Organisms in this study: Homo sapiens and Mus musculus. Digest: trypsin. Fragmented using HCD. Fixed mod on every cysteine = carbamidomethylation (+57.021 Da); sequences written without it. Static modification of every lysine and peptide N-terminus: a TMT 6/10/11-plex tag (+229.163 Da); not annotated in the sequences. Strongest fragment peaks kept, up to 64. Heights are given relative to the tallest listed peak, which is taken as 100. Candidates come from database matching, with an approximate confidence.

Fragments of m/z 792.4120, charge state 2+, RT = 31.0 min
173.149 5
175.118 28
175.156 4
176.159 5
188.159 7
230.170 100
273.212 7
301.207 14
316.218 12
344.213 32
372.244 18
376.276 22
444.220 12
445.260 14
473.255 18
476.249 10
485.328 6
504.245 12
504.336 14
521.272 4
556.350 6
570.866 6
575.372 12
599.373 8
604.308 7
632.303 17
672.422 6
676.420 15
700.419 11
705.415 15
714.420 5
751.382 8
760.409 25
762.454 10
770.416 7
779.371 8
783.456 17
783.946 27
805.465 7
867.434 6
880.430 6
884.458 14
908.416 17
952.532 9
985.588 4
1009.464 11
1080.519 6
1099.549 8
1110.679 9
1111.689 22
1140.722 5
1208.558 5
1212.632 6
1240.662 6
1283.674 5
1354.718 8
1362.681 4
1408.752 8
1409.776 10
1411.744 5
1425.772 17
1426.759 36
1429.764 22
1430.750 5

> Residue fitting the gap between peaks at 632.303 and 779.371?
Peak-to-peak difference 147.068; matches phenylalanine (F), residue mass 147.068.

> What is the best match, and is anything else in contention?
1) NCQFETAQK	0.99

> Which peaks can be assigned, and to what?
whole tag (230.17); a1 (316.22); b1 (344.21); y1 (376.28); a2 (476.25); b2 (504.25); y2 (504.34); y3 (575.37); a3 (604.31); b3 (632.30); y4 (676.42); a4 (751.38); b4 (779.37); y5 (805.47); b5 (908.42); y6 (952.53); b6 (1009.46); b8 (1208.56)